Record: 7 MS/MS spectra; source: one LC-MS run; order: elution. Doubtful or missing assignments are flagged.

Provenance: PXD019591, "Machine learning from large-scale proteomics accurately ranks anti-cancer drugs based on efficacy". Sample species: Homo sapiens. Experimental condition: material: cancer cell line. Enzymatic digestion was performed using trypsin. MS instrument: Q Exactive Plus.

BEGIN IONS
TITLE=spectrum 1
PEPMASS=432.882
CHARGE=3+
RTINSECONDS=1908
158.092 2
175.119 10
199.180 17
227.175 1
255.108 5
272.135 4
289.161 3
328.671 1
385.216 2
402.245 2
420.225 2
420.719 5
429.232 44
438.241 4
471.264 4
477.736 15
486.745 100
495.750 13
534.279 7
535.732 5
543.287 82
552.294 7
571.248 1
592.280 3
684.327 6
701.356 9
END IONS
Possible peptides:
- LIDRTES(+79.97)LNR (prob. 0.80)
- LIDRT(+79.97)ESLNR (prob. 0.20)
Localization is not certain.
Protein: Lymphocyte-specific protein 1 (LSP1, P33241)
Identified fragments under the best match: 175.119 = y(1); 289.161 = y(2); 402.245 = y(3); 535.732 = y(8)^2; 592.280 = y(9)^2; 227.175 = b(2); 158.092 = y(1)-NH3; 272.135 = y(2)-NH3; 385.216 = y(3)-NH3; 471.264 = y(4)-H3PO4; 701.356 = y(6)-H3PO4; 429.232 = y(7)-H3PO4^2; 486.745 = y(8)-H3PO4^2; 543.287 = y(9)-H3PO4^2; 199.180 = a(2)

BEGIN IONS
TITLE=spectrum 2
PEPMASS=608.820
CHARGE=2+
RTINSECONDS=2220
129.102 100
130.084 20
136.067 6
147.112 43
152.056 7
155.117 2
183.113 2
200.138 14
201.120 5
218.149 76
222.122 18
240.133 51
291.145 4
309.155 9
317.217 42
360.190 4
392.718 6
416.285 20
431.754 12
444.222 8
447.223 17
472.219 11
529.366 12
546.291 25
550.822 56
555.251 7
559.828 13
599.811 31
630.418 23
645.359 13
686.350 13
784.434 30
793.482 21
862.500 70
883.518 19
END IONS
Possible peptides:
- QKS(+79.97)YTLVVAK (prob. 0.99)
Protein: Band 4.1-like protein 2 (EPB41L2, O43491)
Stretches of unproven order: Q1-S3
Identified fragments: 147.112 = y(1); 218.149 = y(2); 317.217 = y(3); 416.285 = y(4); 529.366 = y(5); 630.418 = y(6); 793.482 = y(7); 129.102 = y(1)-H2O; 130.084 = y(1)-NH3; 200.138 = y(2)-H2O; 201.120 = y(2)-NH3; 862.500 = y(8)-H3PO4; 431.754 = y(8)-H3PO4^2; 240.133 = b(2)-NH3; 559.828 = p-H3PO4^2; 599.811 = p-H2O^2

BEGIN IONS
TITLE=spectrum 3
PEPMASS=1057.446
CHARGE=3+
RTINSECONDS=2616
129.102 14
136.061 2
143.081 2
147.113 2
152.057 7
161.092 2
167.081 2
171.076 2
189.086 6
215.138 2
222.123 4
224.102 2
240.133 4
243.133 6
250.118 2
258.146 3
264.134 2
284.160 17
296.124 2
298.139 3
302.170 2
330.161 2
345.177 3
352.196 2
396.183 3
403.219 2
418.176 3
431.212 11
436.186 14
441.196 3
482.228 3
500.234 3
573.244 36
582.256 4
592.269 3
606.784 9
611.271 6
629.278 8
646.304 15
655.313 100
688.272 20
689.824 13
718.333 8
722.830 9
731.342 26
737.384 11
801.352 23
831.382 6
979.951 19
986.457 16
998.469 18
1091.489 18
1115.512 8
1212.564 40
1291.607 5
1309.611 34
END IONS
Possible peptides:
- STLESEKPGS(+79.97)PEAAETS(+79.97)PPSNIIDHC(+57.02)EK (prob. 0.60)
- STLES(+79.97)EKPGSPEAAETS(+79.97)PPSNIIDHC(+57.02)EK (prob. 0.25)
Localization is not certain.
Protein: Remodeling and spacing factor 1 (RSF1, Q96T23)
Identified fragments under the best match: 147.113 = y(1); 436.186 = y(3); 573.244 = y(4); 688.272 = y(5); 801.352 = y(6); 1115.512 = y(9); 1212.564 = y(10); 606.784 = y(10)^2; 1309.611 = y(11); 655.313 = y(11)^2; 189.086 = b(2); 302.170 = b(3); 431.212 = b(4); 129.102 = y(1)-H2O; 258.146 = y(2)-H2O; 418.176 = y(3)-H2O; 1291.607 = y(11)-H2O; 646.304 = y(11)-H2O^2; 689.824 = y(12)-H3PO4^2; 171.076 = b(2)-H2O; 284.160 = b(3)-H2O; 500.234 = b(5)-H2O; 629.278 = b(6)-H2O; 998.469 = b(10)-H3PO4; 161.092 = a(2); 403.219 = a(4); 143.081 = int. AA; 215.138 = int. TL; 243.133 = int. LE; 298.139 = int. PEA; 345.177 = int. SEK; 396.183 = int. PPSN

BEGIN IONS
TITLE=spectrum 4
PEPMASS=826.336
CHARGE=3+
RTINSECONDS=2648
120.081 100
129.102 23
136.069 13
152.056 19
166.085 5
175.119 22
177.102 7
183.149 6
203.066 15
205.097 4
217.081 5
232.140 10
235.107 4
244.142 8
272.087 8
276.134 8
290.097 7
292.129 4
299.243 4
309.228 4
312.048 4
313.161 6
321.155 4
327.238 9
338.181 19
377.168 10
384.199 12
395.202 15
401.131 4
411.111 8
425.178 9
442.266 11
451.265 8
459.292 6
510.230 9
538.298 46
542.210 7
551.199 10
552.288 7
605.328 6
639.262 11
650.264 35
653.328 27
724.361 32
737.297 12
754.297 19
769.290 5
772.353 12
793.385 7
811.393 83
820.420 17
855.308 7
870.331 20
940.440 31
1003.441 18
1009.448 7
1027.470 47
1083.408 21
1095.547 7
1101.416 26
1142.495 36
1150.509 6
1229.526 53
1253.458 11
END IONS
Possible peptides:
- RSS(+79.97)ASVSDSSGFSDSESADSLYR (prob. 0.60)
- RS(+79.97)SASVSDSSGFSDSESADSLYR (prob. 0.20)
Localization is not certain.
Protein: Regulator of cell cycle RGCC (RGCC, Q9H4X1)
Identified fragments under the best match: 175.119 = y(1); 338.181 = y(2); 451.265 = y(3); 538.298 = y(4); 653.328 = y(5); 724.361 = y(6); 811.393 = y(7); 940.440 = y(8); 1027.470 = y(9); 1142.495 = y(10); 1229.526 = y(11); 244.142 = b(2); 870.331 = b(8); 1101.416 = b(11); 769.290 = b(15)^2; 321.155 = y(2)-NH3; 793.385 = y(7)-H2O; 1009.448 = y(9)-H2O; 313.161 = b(3)-H3PO4; 384.199 = b(4)-H3PO4; 551.199 = b(5)-H2O; 650.264 = b(6)-H2O; 737.297 = b(7)-H2O; 772.353 = b(8)-H3PO4; 1003.441 = b(11)-H3PO4; 1083.408 = b(11)-H2O; 542.210 = b(11)-H2O^2; 1150.509 = b(12)-H3PO4; 177.102 = int. GF-CO; 203.066 = int. SD; 205.097 = int. GF; 217.081 = int. SE; 235.107 = int. FS; 272.087 = int. SDS-H2O; 290.097 = int. SDS; 292.129 = int. SGF; 120.081 = imm. F

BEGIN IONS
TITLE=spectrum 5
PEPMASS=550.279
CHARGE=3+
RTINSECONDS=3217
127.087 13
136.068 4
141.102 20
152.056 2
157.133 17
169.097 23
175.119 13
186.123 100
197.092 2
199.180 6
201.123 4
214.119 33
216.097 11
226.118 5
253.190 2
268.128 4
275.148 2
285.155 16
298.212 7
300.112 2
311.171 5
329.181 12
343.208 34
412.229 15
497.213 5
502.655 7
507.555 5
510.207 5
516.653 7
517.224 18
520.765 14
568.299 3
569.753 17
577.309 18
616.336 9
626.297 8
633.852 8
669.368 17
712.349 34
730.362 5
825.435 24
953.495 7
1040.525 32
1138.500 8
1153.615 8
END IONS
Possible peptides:
- NVALLSQLYHS(+79.97)PAR (prob. 0.99)
Protein: ELAV-like protein 1 (ELAVL1, Q15717)
Stretches of unproven order: N1-V2, S6-H10, P12-A13
Identified fragments: 175.119 = y(1); 343.208 = y(3); 510.207 = y(4); 1138.500 = y(9); 569.753 = y(9)^2; 626.297 = y(10)^2; 214.119 = b(2); 285.155 = b(3); 412.229 = y(4)-H3PO4; 275.148 = y(5)-H3PO4^2; 712.349 = y(6)-H3PO4; 825.435 = y(7)-H3PO4; 953.495 = y(8)-H3PO4; 1040.525 = y(9)-H3PO4; 520.765 = y(9)-H3PO4^2; 1153.615 = y(10)-H3PO4; 577.309 = y(10)-H3PO4^2; 633.852 = y(11)-H3PO4^2; 669.368 = y(12)-H3PO4^2; 197.092 = b(2)-NH3; 268.128 = b(3)-NH3; 186.123 = a(2); 141.102 = int. PA-CO; 169.097 = int. PA; 201.123 = int. LS; 216.097 = int. SQ; 298.212 = int. ALL; 311.171 = int. LSQ-H2O; 329.181 = int. LSQ

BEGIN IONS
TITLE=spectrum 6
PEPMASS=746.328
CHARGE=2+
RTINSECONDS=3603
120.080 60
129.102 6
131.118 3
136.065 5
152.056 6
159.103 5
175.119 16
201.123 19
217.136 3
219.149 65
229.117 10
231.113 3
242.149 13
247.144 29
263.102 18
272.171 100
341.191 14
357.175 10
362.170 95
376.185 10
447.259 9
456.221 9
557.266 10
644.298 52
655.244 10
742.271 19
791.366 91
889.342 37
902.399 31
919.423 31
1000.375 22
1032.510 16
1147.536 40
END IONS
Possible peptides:
- VFDLQFSTDS(+79.97)PR (prob. 0.99)
Protein: Condensin complex subunit 2 (NCAPH, Q15003)
Stretches of unproven order: V1-F2, L4-Q5, T8-S10
Identified fragments: 175.119 = y(1); 272.171 = y(2); 655.244 = y(5); 742.271 = y(6); 889.342 = y(7); 247.144 = b(2); 362.170 = b(3); 341.191 = y(3)-H3PO4; 456.221 = y(4)-H3PO4; 557.266 = y(5)-H3PO4; 644.298 = y(6)-H3PO4; 791.366 = y(7)-H3PO4; 919.423 = y(8)-H3PO4; 1000.375 = y(8)-NH3; 1032.510 = y(9)-H3PO4; 1147.536 = y(10)-H3PO4; 219.149 = a(2); 201.123 = int. DL-CO; 229.117 = int. DL; 242.149 = int. LQ; 263.102 = int. FD; 357.175 = int. DLQ; 376.185 = int. FDL; 120.080 = imm. F

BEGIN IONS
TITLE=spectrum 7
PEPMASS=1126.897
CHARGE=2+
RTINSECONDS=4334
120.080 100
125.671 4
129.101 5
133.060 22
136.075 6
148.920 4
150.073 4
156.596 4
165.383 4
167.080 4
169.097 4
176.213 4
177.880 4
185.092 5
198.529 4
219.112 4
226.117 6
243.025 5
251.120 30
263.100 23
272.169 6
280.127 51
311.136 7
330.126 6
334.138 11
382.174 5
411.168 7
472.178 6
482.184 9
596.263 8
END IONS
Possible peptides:
- YFAES(+79.97)DEEEDDVDFAMFN (prob. 0.90)
Protein: DNA topoisomerase 2-beta (TOP2B, Q02880)
Stretches of unproven order: Y1-F2, E4-A15
Identified fragments: 133.060 = y(1); 280.127 = y(2); 411.168 = y(3); 311.136 = b(2); 382.174 = b(3); 263.100 = y(2)-NH3; 219.112 = int. FA; 330.126 = int. DDV; 334.138 = int. DFA; 120.080 = imm. F; 136.075 = imm. Y